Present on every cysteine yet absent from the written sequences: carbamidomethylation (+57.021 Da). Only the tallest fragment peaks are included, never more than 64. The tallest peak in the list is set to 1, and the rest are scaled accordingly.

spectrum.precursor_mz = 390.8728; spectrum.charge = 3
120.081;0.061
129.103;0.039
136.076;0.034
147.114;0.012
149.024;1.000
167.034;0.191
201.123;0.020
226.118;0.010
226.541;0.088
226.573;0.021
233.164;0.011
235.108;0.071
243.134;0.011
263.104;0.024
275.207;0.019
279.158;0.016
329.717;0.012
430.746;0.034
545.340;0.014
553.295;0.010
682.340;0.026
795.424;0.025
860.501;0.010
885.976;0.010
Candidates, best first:
1. LDFLEYDKK, 90%
Calculated monoisotopic mass: 1169.5968 Da
Bonds covered: 5 of 8
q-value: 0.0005
Observed mass: 1169.597 Da
Peak annotations: y(1) (147.114), y(2) (275.207), y(4) (553.295), y(5) (682.340), y(6) (795.424), y(1)-H2O (129.103), a(2) (201.123), imm F (120.081), imm Y (136.076)

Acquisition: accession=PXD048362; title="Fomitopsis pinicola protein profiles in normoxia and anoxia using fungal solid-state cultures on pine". Taxonomy: Fomitopsis pinicola. Protease for the digest: trypsin. Spectra from Orbitrap Exploris 480.